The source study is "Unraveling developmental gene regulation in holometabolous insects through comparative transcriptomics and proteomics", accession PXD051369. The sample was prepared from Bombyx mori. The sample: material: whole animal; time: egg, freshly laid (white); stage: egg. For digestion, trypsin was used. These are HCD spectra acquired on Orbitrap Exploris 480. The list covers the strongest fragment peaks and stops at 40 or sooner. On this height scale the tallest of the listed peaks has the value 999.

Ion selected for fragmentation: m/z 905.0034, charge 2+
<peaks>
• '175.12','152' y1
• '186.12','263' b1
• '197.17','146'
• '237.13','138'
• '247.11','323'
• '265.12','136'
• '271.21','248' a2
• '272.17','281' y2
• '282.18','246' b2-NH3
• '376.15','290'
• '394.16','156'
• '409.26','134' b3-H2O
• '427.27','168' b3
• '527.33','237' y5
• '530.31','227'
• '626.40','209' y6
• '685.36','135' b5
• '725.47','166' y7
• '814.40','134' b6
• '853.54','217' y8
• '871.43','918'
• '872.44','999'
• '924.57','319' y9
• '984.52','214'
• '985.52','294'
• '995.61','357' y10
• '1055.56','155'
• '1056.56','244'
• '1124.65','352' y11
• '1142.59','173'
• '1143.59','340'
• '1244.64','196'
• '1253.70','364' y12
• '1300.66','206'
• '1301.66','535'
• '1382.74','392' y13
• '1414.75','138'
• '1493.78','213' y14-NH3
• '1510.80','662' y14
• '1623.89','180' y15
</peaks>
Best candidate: [+57.0215]-KIQEEEAAQVVAALPR
Estimated probability: 0.65
Also possible: K[+57.0215]IQEEEAAQVVAALPR (prob. 0.20)
Positional isomers that this scan does not fully resolve.
Source protein: Vitellogenin (A0A8R2M827)